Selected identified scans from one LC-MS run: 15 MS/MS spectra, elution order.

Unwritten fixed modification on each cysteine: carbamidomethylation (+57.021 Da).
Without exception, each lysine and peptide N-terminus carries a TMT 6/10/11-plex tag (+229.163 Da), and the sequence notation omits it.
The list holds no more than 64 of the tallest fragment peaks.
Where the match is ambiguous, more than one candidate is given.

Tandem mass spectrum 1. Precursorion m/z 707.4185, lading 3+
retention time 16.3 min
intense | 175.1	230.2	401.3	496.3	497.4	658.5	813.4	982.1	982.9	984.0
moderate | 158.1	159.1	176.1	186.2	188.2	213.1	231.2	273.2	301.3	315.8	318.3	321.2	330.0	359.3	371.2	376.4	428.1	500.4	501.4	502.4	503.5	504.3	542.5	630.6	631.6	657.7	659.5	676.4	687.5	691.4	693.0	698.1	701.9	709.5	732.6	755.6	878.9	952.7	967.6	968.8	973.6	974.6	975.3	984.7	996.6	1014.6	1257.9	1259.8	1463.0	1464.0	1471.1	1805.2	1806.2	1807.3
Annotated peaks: 175.1: y1 | 496.3: y4 | 1463.0: y11 | 301.3: b1 | 658.5: b2 | 330.0: b2²⁺ | 428.1: b4²⁺ | 968.8: b5 | 813.4: b9²⁺ | 973.6: b12²⁺ | 158.1: y1-NH3 | 321.2: y2-NH3 | 691.4: y6-NH3 | 698.1: b7-H2O²⁺ | 273.2: a1 | 630.6: a2 | 755.6: b3 or b8²⁺ | 497.4: y4 iso1 | 659.5: b2 iso1
Sequences that fit:
1. AKPVNSKPDSAYR [high, 99%]
Formula: C86[13C]12H161N22[15N]3O26 | Matched intensity: 38% | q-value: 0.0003 | Protein match: Fatty acid CoA ligase Acsl3 (ACSL3, O95573) | Protein positions: 57-69 | Order not fixed by the main ion series: P3-V4, S6-D9, S10-Y12

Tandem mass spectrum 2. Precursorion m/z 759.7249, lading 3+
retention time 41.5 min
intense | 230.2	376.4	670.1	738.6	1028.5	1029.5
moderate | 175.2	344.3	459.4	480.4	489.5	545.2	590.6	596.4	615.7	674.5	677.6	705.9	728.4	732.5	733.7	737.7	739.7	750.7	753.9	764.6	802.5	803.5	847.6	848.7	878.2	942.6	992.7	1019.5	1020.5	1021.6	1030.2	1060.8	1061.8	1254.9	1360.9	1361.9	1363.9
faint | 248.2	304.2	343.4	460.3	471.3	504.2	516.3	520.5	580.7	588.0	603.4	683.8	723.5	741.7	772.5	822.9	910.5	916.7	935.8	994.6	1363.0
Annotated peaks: 376.4: y1 | 489.5: y2 | 590.6: y3 | 677.6: y4 | 764.6: y5 | 802.5: y11²⁺ | 344.3: b1 | 459.4: b2 | 230.2: b2²⁺ | 516.3: b3 | 603.4: b4 | 674.5: b5 | 803.5: b6 | 480.4: b7²⁺ | 460.3: b2 iso1
Sequences that fit:
1. NDGSAERPYFM[Oxidation]SSTLK [high, 99%]
Formula: C93[13C]8H159N23[15N]2O32S | Matched intensity: 25% | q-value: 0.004 | Protein match: Choline transporter-like protein 2 (SLC44A2, Q8IWA5) | Protein positions: 678-693 | Order not fixed by the main ion series: P8-M11

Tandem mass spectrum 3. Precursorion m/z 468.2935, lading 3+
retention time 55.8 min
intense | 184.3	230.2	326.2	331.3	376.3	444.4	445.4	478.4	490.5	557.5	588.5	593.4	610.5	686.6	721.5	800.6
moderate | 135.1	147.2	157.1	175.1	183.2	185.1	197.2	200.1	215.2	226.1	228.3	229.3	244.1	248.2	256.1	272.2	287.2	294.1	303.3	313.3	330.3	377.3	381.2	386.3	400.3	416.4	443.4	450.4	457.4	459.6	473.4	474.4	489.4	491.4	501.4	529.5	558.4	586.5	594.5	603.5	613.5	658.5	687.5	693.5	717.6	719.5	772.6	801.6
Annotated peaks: 376.3: y1 | 490.5: y2 | 603.5: y3 | 717.6: y4 | 331.3: b1 | 444.4: b2 | 557.5: b3 | 686.6: b4 | 800.6: b5 | 457.4: b6²⁺ | 473.4: y2-NH3 | 586.5: y3-NH3 | 303.3: a1 | 416.4: a2 | 529.5: a3 | 377.3: y1 iso1 | 445.4: b2 iso1 | 474.4: y2-NH3 iso1 | 491.4: y2 iso1 | 558.4: b3 iso1 | 687.5: b4 iso1 | 801.6: b5 iso1
Sequences that fit:
1. TLIENLNK [high, 99%]
Formula: C57[13C]8H113N13[15N]2O18 | Matched intensity: 49% | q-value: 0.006 | Protein match: ER degradation-enhancing alpha-mannosidase-like protein 3 (EDEM3, Q9BZQ6) | Protein positions: 428-435 | Order not fixed by the main ion series: none

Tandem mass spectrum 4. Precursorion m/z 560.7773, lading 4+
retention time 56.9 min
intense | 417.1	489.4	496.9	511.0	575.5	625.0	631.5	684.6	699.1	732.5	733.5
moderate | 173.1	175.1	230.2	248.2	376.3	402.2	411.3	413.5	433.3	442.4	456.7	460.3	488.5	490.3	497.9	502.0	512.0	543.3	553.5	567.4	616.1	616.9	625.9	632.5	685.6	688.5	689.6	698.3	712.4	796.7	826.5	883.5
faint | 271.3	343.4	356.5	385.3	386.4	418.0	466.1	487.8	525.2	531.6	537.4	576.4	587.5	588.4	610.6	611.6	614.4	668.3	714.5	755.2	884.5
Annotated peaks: 175.1: y1 | 402.2: y3 | 489.4: y4 | 631.5: y6 | 732.5: y7 | 496.9: y9²⁺ | 460.3: b2 | 575.5: b3 | 712.4: b4 | 826.5: b5 | 883.5: b6 | 511.0: b7²⁺ | 567.4: b8²⁺ | 625.0: b9²⁺ | 417.1: b9³⁺ | 698.3: b10²⁺ | 714.5: y7-H2O | 616.1: b9-H2O²⁺ | 490.3: y4 iso1 | 576.4: b3 iso1 | 632.5: y6 iso1 | 733.5: y7 iso1 | 884.5: b6 iso1
Sequences that fit:
1. DDDHNGHIDFITAASNLR [high, 99%]
Formula: C92[13C]4H147N28[15N]O33 | Matched intensity: 63% | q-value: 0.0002 | Protein match: Ubiquitin-like modifier-activating enzyme 6 (UBA6, A0AVT1) | Protein positions: 852-869 | Order not fixed by the main ion series: D1-D2, N16-L17

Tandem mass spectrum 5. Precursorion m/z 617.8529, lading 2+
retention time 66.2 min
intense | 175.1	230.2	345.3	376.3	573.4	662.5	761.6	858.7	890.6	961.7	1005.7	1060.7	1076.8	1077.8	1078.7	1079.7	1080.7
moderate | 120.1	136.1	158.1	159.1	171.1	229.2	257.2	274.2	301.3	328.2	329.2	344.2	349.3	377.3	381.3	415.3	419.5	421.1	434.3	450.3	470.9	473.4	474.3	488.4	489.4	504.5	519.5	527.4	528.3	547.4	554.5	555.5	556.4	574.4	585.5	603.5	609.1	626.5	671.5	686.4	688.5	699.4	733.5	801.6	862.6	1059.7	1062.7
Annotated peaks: 175.1: y1 | 274.2: y2 | 345.3: y3 | 474.3: y4 | 573.4: y5 | 688.5: y6 | 801.6: y7 | 858.7: y8 | 377.3: b1 | 434.3: b2 | 547.4: b3 | 662.5: b4 | 761.6: b5 | 890.6: b6 | 961.7: b7 | 1060.7: b8 | 257.2: y2-NH3 | 349.3: a1 | 519.5: a3 | 862.6: a6 | 609.1: precursor-H2O²⁺ | 120.1: F immonium | 574.4: y5 iso1
Sequences that fit:
1. FGLDVEAVR [high, 99%]
Formula: C53[13C]4H92N13[15N]O16 | Matched intensity: 49% | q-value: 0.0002 | Protein match: Spermatogenesis-associated protein 20 (SPATA20, Q8TB22) | Protein positions: 470-478 | Order not fixed by the main ion series: none

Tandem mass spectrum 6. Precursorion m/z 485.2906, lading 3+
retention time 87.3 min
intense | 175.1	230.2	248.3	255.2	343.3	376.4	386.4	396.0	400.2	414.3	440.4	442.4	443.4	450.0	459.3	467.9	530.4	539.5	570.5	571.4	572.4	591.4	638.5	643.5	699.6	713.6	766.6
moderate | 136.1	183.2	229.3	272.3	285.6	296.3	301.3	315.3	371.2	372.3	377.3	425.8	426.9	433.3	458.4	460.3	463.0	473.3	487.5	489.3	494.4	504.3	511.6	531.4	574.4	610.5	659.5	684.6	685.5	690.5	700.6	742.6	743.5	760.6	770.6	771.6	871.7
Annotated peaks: 175.1: y1 | 272.3: y2 | 371.2: y3 | 571.4: y5 | 684.6: y6 | 343.3: b1 | 570.5: b3 | 699.6: b4 | 770.6: b5 | 255.2: y2-NH3 | 315.3: a1 | 414.3: a2 | 700.6: b4 iso1
Sequences that fit:
1. LVQEALEAVPR [high, 99%]
Formula: C62[13C]4H113N16[15N]O19 | Matched intensity: 20% | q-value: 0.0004 | Protein match: Periodic tryptophan protein 2 homolog (PWP2, Q15269) | Protein positions: 774-784 | Order not fixed by the main ion series: V2-Q3, E7-A8

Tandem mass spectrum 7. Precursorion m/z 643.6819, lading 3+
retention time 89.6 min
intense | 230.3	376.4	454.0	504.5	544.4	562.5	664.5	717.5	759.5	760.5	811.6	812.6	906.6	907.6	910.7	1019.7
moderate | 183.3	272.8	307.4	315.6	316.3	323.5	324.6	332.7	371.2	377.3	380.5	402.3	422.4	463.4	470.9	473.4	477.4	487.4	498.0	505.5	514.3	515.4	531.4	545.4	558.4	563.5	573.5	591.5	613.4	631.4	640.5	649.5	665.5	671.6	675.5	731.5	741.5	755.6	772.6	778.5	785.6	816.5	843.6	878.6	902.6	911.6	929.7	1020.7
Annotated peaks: 376.4: y1 | 504.5: y2 | 664.5: y3 | 811.6: y4 | 910.7: y5 | 402.3: b2 | 473.4: b3 | 544.4: b4 | 631.4: b5 | 759.5: b6 | 380.5: b6²⁺ | 906.6: b7 | 454.0: b7²⁺ | 1019.7: b8 | 487.4: y2-NH3 | 613.4: b5-H2O | 741.5: b6-H2O | 377.3: y1 iso1 | 505.5: y2 iso1 | 545.4: b4 iso1 | 665.5: y3 iso1 | 760.5: b6 iso1 | 812.6: y4 iso1 | 907.6: b7 iso1 | 911.6: y5 iso1 | 1020.7: b8 iso1
Sequences that fit:
1. GDAASQFLVFCQK [high, 99%]
Formula: C81[13C]8H139N19[15N]2O24S | Matched intensity: 61% | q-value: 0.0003 | Protein match: Histone-lysine N-methyltransferase NSD2 (NSD2, O96028) | Protein positions: 454-466 | Order not fixed by the main ion series: G1-D2

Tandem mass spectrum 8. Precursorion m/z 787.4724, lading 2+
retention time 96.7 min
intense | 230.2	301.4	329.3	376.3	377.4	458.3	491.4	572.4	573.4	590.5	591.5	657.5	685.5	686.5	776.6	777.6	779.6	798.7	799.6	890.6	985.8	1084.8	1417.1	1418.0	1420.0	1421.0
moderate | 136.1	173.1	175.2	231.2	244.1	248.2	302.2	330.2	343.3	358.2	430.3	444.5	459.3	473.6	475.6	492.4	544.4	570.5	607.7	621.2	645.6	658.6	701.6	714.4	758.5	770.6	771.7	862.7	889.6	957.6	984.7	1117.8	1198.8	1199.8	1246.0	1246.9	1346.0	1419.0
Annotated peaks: 376.3: y1 | 491.4: y2 | 590.5: y3 | 776.6: y4 | 889.6: y5 | 329.3: b1 | 458.3: b2 | 572.4: b3 | 685.5: b4 | 798.7: b5 | 984.7: b6 | 1198.8: b8 | 758.5: y4-H2O | 301.4: a1 | 430.3: a2 | 544.4: a3 | 657.5: a4 | 770.6: a5 | 377.4: y1 iso1
Sequences that fit:
1. VENLLWVDK [high, 99%]
Formula: C68[13C]8H122N14[15N]2O19 | Matched intensity: 38% | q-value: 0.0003 | Protein match: Replication factor C subunit 1 (RFC1, P35251) | Protein positions: 581-589 | Order not fixed by the main ion series: none

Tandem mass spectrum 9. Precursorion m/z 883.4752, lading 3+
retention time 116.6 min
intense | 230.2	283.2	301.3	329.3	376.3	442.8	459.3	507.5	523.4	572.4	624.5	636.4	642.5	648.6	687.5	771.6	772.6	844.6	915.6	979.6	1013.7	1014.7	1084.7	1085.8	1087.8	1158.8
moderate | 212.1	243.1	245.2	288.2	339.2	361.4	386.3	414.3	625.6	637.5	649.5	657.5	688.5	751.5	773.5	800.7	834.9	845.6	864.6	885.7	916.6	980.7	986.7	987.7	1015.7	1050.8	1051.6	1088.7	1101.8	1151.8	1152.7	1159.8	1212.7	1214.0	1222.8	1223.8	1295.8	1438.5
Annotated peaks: 376.3: y1 | 523.4: y2 | 636.4: y3 | 751.5: y4 | 864.6: y5 | 979.6: y6 | 1050.8: y7 | 1151.8: y8 | 1222.8: y9 | 329.3: b1 | 642.5: b4 | 771.6: b5 | 442.8: b6²⁺ | 1013.7: b7 | 507.5: b7²⁺ | 1084.7: b8 | 1212.7: b9 | 657.5: b10²⁺ | 624.5: b4-H2O | 648.6: b10-H2O²⁺ | 301.3: a1 | 637.5: y3 iso1 | 772.6: b5 iso1 | 980.7: y6 iso1 | 1014.7: b7 iso1 | 1051.6: y7 iso1 | 1085.8: b8 iso1 | 1152.7: y8 iso1 | 1223.8: y9 iso1
Sequences that fit:
1. VPTDEIEAQTLATADLDLM[Oxidation]K [high, 99%]
Formula: C109[13C]8H196N24[15N]2O40S | Matched intensity: 60% | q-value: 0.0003 | Protein match: Anion exchange protein 2 (SLC4A2, P04920) | Protein positions: 255-274 | Order not fixed by the main ion series: P2-D4

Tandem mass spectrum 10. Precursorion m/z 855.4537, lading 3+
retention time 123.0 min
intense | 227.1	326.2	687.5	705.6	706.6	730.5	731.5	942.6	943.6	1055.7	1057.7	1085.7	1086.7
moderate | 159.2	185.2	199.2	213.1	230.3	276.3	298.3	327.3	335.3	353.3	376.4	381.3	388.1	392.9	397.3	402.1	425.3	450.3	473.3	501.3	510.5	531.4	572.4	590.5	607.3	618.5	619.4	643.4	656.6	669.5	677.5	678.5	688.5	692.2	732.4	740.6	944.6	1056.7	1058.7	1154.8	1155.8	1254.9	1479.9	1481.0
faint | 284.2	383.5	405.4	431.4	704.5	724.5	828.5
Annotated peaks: 276.3: y2 | 405.4: y3 | 730.5: y6 | 942.6: y8 | 1055.7: y9 | 692.2: y12²⁺ | 1479.9: y13 | 740.6: y13²⁺ | 531.4: b3 | 618.5: b4 | 705.6: b5 | 353.3: b5²⁺ | 402.1: b6²⁺ | 1085.7: b8 | 656.6: b10²⁺ | 828.5: y7-NH3 | 687.5: b5-H2O | 590.5: a4 | 1057.7: a8 | 1154.8: y10 or a9 | 159.2: W immonium | 619.4: b4 iso1 | 688.5: b5-H2O iso1 | 706.6: b5 iso1 | 731.5: y6 iso1 | 943.6: y8 iso1 | 1056.7: y9 iso1 | 1086.7: b8 iso1 | 1481.0: y13 iso1
Sequences that fit:
1. TSLSSPPWPEVVLPDPVEETR [high, 99%]
Formula: C113[13C]4H183N26[15N]O37 | Matched intensity: 65% | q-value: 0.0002 | Protein match: Large ribosomal subunit protein bL21m (MRPL21, Q7Z2W9) | Protein positions: 54-74 | Order not fixed by the main ion series: T1-L3, P7-W8, P14-D15, P16-E18, T20-R21

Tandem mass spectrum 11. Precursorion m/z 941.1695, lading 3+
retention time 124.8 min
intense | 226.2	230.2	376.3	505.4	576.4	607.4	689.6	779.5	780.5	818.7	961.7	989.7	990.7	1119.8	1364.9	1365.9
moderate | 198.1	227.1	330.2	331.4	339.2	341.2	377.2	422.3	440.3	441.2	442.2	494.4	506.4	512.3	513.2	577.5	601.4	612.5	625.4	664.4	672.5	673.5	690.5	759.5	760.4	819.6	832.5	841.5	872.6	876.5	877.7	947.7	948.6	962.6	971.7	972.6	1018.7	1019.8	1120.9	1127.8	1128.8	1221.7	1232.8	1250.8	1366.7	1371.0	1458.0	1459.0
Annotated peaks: 376.3: y1 | 505.4: y2 | 576.4: y3 | 689.6: y4 | 818.7: y5 | 947.7: y6 | 1018.7: y7 | 1119.8: y8 | 1232.8: y9 | 1458.0: y11 | 331.4: b1 | 494.4: b2 | 607.4: b3 | 664.4: b4 | 779.5: b5 | 876.5: b6 | 989.7: b7 | 625.4: b9²⁺ | 1364.9: b10 | 971.7: b7-H2O | 961.7: a7 | 1221.7: a9 | 377.2: y1 iso1 | 506.4: y2 iso1 | 577.5: y3 iso1 | 690.5: y4 iso1 | 780.5: b5 iso1 | 819.6: y5 iso1 | 877.7: b6 iso1 | 948.6: y6 iso1 | 990.7: b7 iso1 | 1019.8: y7 iso1 | 1120.9: y8 iso1 | 1365.9: b10 iso1 | 1459.0: y11 iso1
Sequences that fit:
1. TYLGDPIPYDPQITAEELAEK [high, 99%]
Formula: C123[13C]8H203N25[15N]2O41 | Matched intensity: 72% | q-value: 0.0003 | Protein match: DGAT1/2-independent enzyme synthesizing storage lipids (TMEM68, Q96MH6) | Protein positions: 276-296 | Order not fixed by the main ion series: P8-Y9, P11-Q12

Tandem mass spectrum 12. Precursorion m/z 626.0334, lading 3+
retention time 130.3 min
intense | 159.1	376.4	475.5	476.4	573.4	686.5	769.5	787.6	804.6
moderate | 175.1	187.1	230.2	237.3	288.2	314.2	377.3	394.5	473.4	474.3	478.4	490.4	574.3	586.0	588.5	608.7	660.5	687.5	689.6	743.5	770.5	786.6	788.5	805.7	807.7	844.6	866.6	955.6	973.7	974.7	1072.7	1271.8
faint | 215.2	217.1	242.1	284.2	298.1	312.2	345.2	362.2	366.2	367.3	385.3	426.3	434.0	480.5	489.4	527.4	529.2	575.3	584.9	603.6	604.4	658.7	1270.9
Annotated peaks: 376.4: y1 | 475.5: y2 | 588.5: y3 | 689.6: y4 | 804.6: y5 | 345.2: b1 | 573.4: b3 | 686.5: b4 | 787.6: b5 | 394.5: b5²⁺ | 973.7: b6 | 1072.7: b7 | 786.6: y5-H2O | 769.5: b5-H2O | 955.6: b6-H2O | 478.4: b6-H2O²⁺ | 159.1: W immonium | 377.3: y1 iso1 | 476.4: y2 iso1 | 574.3: b3 iso1 | 687.5: b4 iso1 | 770.5: b5-H2O iso1 | 788.5: b5 iso1 | 805.7: y5 iso1 | 974.7: b6 iso1
Sequences that fit:
1. DEVITWVDTIVK [high, 99%]
Formula: C81[13C]8H144N16[15N]2O25 | Matched intensity: 69% | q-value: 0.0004 | Protein match: Integrin beta-5 (ITGB5, P18084) | Protein positions: 663-674 | Order not fixed by the main ion series: E2-V3

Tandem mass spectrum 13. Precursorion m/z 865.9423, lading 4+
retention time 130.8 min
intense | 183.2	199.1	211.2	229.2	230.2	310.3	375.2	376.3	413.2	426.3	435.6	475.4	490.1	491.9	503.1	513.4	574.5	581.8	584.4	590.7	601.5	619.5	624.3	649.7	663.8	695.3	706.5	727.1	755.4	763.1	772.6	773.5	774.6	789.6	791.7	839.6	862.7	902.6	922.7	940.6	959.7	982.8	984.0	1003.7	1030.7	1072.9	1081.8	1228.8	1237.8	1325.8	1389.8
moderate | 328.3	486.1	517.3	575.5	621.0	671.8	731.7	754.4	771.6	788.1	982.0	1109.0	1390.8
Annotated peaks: 376.3: y1 | 513.4: y2 | 791.7: y4 | 727.1: y9²⁺ | 475.4: b3 | 574.5: b4 | 772.6: b6 | 982.8: b8 | 1081.8: b9 | 1237.8: b11 | 902.6: y5-H2O | 575.5: b4 iso1 | 773.5: b6 iso1
Sequences that fit:
1. SGTVPTPLVVGLGAACEVAQQEM[Oxidation]EYDHK [fairly high, 90%]
Formula: C144[13C]8H244N36[15N]2O49S2 | Matched intensity: 30% | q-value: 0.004 | Protein match: Cysteine desulfurase (NFS1, Q9Y697) | Protein positions: 293-320 | Order not fixed by the main ion series: S1-T3, P5-T6, P7-L8, V10-G11, L12-A19, Q20-E24, Y25-D26

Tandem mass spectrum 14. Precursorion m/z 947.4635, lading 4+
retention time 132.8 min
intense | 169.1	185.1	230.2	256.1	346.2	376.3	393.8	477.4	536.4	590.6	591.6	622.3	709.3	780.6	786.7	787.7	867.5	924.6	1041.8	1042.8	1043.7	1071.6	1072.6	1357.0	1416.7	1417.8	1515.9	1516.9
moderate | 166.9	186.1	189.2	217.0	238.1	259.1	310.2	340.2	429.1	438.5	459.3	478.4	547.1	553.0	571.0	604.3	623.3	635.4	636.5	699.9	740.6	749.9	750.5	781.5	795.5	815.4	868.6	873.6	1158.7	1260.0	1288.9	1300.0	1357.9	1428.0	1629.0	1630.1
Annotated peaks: 376.3: y1 | 477.4: y2 | 590.6: y3 | 786.7: y5 | 393.8: y5²⁺ | 873.6: y6 | 1041.8: y8 | 1260.0: y10 | 1357.0: y11 | 1428.0: y12 | 459.3: b2 | 622.3: b3 | 780.6: b5 | 867.5: b6 | 924.6: b7 | 1071.6: b8 | 1158.7: b9 | 1416.7: b11 | 1515.9: b12 | 1629.0: b13 | 604.3: b3-H2O | 478.4: y2 iso1 | 781.5: b5 iso1 | 787.7: y5 iso1 | 868.6: b6 iso1 | 1042.8: y8 iso1 | 1357.9: y11 iso1 | 1417.8: b11 iso1 | 1516.9: b12 iso1 | 1630.1: b13 iso1
Sequences that fit:
1. NDYGTSGFSEEVLYYTSGCAPSMPASPVLTK [high, 99%]
Formula: C162[13C]8H258N36[15N]2O55S2 | Matched intensity: 60% | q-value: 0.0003 | Protein match: Fibronectin type-III domain-containing protein 3A (FNDC3A, Q9Y2H6) | Protein positions: 447-477 | Order not fixed by the main ion series: N1-D2, G4-T5, Y14-C19, S22-M23, P24-A25, P27-V28

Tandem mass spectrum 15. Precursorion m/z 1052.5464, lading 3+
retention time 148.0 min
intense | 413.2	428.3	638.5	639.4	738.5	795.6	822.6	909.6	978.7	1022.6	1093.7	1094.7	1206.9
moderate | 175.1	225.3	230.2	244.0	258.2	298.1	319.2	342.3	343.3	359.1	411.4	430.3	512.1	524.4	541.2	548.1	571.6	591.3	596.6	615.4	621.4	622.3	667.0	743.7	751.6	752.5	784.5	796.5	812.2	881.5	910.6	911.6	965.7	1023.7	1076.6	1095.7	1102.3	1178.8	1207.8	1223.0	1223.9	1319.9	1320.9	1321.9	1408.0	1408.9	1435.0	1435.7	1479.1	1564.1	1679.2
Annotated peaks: 175.1: y1 | 428.3: y4 | 541.2: y5 | 638.5: y6 | 751.6: y7 | 822.6: y8 | 978.7: y10 | 1223.0: y12 | 1408.0: y14 | 1479.1: y15 | 591.3: b3 | 738.5: b4 | 795.6: b5 | 909.6: b6 | 1022.6: b7 | 512.1: b7²⁺ | 1206.9: b9 | 1319.9: b10 | 1435.0: b11 | 411.4: y4-NH3 | 524.4: y5-NH3 | 621.4: y6-NH3 | 881.5: a6 | 1178.8: a9 | 1076.6: b8-NH3 or y11-NH3 | 1093.7: y11 or b8 | 639.4: y6 iso1 | 796.5: b5 iso1 | 910.6: b6 iso1 | 1023.7: b7 iso1 | 1207.8: b9 iso1 | 1320.9: b10 iso1 | 1408.9: y14 iso1
Sequences that fit:
1. MTEFGNLALIDQDAGQEDGVAIPLPGVR [high, 99%]
Formula: C135[13C]4H224N35[15N]O45S | Matched intensity: 71% | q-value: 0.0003 | Protein match: Periodic tryptophan protein 2 homolog (PWP2, Q15269) | Protein positions: 663-690 | Order not fixed by the main ion series: M1-E3, A8-L9, Q12-D13, G15-Q16, E17-D18, G19-V20, P25-V27

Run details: Biological source: Homo sapiens. Proteins were subjected to digestion with trypsin. Data were collected with HCD fragmentation on Orbitrap Fusion. Fragment m/z values are accurate only to about 0.5.